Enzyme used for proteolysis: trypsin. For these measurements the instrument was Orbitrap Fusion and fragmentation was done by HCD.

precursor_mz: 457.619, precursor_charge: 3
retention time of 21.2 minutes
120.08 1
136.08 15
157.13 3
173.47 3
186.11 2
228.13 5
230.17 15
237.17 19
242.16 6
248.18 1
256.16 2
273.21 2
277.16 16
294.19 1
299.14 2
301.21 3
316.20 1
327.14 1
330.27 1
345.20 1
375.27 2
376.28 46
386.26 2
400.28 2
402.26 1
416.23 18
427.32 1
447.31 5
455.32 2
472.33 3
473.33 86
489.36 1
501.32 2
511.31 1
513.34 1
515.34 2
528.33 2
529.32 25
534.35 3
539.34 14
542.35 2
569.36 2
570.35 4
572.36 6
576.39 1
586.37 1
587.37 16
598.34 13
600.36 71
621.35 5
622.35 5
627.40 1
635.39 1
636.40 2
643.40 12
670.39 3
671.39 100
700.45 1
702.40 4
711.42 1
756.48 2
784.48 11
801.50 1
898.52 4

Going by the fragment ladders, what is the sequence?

At charge 3+, a precursor m/z of 457.619 gives a neutral mass of 1369.835 Da.

The y ions, taken from the C-terminus, build up from water plus a proton (19.018):
y1 376.28: +357.26 = K(+229.16)
y2 473.33: +97.05 = P
y3 587.37: +114.04 = N
y4 700.45: +113.08 = L/I
Subtracting the last y ion from MH+: 670.39 = an unread stretch

With a proton (1.007) as the starting point, the b ladder from the N-terminus reads:
b1 301.21: +300.20 = A with the terminal +229.16
b2 416.23: +115.02 = D
b3 529.32: +113.09 = L/I
b4 600.36: +71.04 = A
b5 671.39: +71.03 = A
b6 784.48: +113.09 = L/I
b7 898.52: +114.04 = N
Going from the last b ion to the whole peptide (MH+ minus water): 454.31 = a gap (could be K(+229.16) + P, in either order)

Matched peptide: (tmt)-ADLAAINPK(tmt). Calculated mass: 1369.833 Da. The mass differences alone cannot distinguish L from I.

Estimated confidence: 0.99
Peak identities:
228.13 → internal IN
230.17 → intact tag
237.17 → y2^2+
273.21 → a1
294.19 → y3^2+
301.21 → b1
376.28 → y1
416.23 → b2
455.32 → y2-18
473.33 → y2
501.32 → a3
511.31 → b3-18
529.32 → b3
570.35 → y3-17
572.36 → a4
587.37 → y3
600.36 → b4
643.40 → a5
671.39 → b5
700.45 → y4
756.48 → a6
784.48 → b6
898.52 → b7